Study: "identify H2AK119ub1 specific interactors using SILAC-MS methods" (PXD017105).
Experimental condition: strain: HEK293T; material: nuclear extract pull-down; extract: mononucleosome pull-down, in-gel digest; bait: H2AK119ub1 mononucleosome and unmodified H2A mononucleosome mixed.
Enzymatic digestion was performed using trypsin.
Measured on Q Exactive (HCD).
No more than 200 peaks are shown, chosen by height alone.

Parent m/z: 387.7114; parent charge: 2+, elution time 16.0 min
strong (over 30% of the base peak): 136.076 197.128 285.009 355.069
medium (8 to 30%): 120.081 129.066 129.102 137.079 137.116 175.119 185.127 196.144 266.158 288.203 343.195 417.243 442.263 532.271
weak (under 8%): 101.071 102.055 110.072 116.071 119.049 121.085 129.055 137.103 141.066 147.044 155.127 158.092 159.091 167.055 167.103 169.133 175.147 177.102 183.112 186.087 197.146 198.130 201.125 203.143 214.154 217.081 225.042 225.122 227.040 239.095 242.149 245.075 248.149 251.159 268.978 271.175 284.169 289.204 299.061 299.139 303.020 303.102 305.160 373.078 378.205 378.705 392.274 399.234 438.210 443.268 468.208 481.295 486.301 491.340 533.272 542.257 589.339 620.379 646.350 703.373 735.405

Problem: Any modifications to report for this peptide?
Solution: Yes. On the peptide: a heavy SILAC label on R8.

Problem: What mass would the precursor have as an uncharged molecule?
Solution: 773.408 Da, which is the difference m/z − 1.00728 multiplied by 2.

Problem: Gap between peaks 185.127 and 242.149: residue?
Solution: The residue matching the gap of 57.022 is glycine (G), residue mass 57.021.

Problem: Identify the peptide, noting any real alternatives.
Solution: AGGFVTGR[Label:13C(6)15N(4)]
How sure: confident

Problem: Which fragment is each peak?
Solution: a2 at 101.071 | imm F at 120.081 | imm F M+1 at 121.085 | b2 at 129.066 | a3 at 158.092 | y1 at 185.127 | b3 at 186.087 | y2-NH3 at 225.122 | y2 at 242.149 | y3 at 343.195 | y4 at 442.263 | y4 M+1 at 443.268 | y5 at 589.339 | y6 at 646.350 | y7 at 703.373